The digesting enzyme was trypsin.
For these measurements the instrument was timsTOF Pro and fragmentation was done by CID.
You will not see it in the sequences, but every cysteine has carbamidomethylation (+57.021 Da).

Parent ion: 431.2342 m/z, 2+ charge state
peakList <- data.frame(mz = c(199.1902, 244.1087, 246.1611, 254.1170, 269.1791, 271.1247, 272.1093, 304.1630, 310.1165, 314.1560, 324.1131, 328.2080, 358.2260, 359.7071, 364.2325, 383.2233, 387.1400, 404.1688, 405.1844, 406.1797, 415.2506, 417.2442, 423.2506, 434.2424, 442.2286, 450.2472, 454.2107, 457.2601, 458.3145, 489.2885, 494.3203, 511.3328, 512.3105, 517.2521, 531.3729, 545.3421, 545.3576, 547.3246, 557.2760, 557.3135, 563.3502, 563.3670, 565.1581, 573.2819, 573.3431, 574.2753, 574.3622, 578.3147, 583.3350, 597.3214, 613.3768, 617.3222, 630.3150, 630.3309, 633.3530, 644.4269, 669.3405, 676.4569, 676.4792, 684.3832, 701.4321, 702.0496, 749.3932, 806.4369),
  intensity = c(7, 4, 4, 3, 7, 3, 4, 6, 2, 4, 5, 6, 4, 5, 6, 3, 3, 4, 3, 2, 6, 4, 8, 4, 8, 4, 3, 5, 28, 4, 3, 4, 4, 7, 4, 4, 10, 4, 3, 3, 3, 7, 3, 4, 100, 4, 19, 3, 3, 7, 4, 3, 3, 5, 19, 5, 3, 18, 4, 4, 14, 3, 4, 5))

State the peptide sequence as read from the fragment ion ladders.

Charge 2+ and m/z 431.2342 put the neutral mass of the precursor at 860.454 Da.

The y series is read from the C-terminus and starts from water plus a proton (19.018):
y? 458.3145: +439.2967 = a gap of unknown composition
y? 573.3431: +115.0286 = D
y? 701.4321: +128.0890 = K
The gap from the last y ion to the whole peptide (MH+) is 160.03, which corresponds to C(+57.02)

For the b series, read from the N-terminus and start from a proton (1.007):
b? 404.1688: +403.1615 = a gap of unknown composition
b? 517.2521: +113.0833 = L/I
b? 574.2753: +57.0232 = G
Remaining mass between the last b ion and MH+ - H2O: 269.18 = a gap consistent with L/I + R

Partial sequence: CKDLG(269.18 Da). I and L are not distinguished.

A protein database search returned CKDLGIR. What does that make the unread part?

269.18 = IR (calculated 269.185)
Calculated mass 860.454 Da; observed 860.454 Da.

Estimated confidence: 99%
Peaks accounted for:
b2-H2O+	271.12
b2-NH3+	272.11
y3-NH3+	328.21
b3-NH3+	387.14
b3+	404.17
y4+	458.31
b4+	517.25
y5+	573.34
b5+	574.28
b6-H2O+	669.34
y6+	701.43